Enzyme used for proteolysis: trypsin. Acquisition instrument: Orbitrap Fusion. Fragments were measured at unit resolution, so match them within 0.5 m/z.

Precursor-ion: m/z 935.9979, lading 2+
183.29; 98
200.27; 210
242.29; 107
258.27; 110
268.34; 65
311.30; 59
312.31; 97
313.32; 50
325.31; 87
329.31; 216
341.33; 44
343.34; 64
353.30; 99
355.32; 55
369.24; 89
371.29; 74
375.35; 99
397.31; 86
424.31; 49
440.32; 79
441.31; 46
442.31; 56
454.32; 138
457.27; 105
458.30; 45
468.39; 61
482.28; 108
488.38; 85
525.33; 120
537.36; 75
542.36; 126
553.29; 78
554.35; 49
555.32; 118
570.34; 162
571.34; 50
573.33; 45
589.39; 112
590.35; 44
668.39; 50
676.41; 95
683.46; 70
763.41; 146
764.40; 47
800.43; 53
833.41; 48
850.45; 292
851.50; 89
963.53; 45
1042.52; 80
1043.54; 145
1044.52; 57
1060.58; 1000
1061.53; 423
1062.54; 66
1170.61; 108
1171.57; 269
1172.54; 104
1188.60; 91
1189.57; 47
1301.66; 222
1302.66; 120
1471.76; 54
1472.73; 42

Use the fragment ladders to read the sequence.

The precursor sits at m/z 935.9979 with charge 2+, so the neutral mass is 1869.981 Da.

In the y series, reading runs from the C-terminus and begins at water plus a proton (19.018):
y 375.35: +356.33 = a gap, left open
y 488.38: +113.03 = L/I
y 589.39: +101.01 = T
y 676.41: +87.02 = S
y 763.41: +87.00 = S
y 850.45: +87.04 = S
y 963.53: +113.08 = L/I
y 1060.58: +97.05 = P
y 1188.60: +128.02 = K/Q
y 1301.66: +113.06 = L/I
y 1471.76: +170.10 = a gap that fits A + V, or G + L/I (order open)
Going from the last y ion to the whole peptide (MH+): 399.23 = a gap, left open

b ladder (N-terminus first), start = proton (1.007):
b2 200.27: +199.26 = a gap that fits A + K/Q (order open)
b3 329.31: +129.04 = E
b 457.27: +127.96 = a gap that fits K/Q, or A + G (order open)
b 570.34: +113.07 = L/I
b 683.46: +113.12 = L/I

Given the precursor mass, the b ion at 329.31 and the y ion at 1471.76 break bonds that are 70.93 apart: A
Given the precursor mass, the b ion at 457.27 and the y ion at 1471.76 break bonds that are 57.03 apart: G

What the steps support is [199.26]EAGLL(K/Q)PLSSSTL[356.33]; they leave the rest open. L is written for L/I.

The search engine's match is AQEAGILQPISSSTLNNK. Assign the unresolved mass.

The gap of 199.26 is AQ, calculated 199.096.
The gap of 356.33 is NNK, calculated 356.181.
Its calculated mass is 1869.980 Da, and the precursor gives 1869.981.

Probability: 0.99
Ion assignments: [(200.27, "b2"), (311.30, "b3-H2O"), (312.31, "b3-NH3"), (329.31, "b3"), (375.35, "y3"), (440.32, "b5-NH3"), (457.27, "b5"), (482.28, "y9 2+"), (488.38, "y4"), (542.36, "a6"), (553.29, "b6-NH3"), (570.34, "b6"), (589.39, "y5"), (590.35, "y5 M+1"), (676.41, "y6"), (683.46, "b7"), (763.41, "y7"), (764.40, "y7 M+1"), (833.41, "y8-NH3"), (850.45, "y8"), (851.50, "y8 M+1"), (963.53, "y9"), (1042.52, "y10-H2O"), (1043.54, "y10-NH3"), (1044.52, "y10-NH3 M+1"), (1060.58, "y10"), (1061.53, "y10 M+1"), (1170.61, "y11-H2O"), (1171.57, "y11-NH3"), (1172.54, "y11-NH3 M+1"), (1188.60, "y11"), (1189.57, "y11 M+1"), (1301.66, "y12"), (1302.66, "y12 M+1"), (1471.76, "y14"), (1472.73, "y14 M+1")]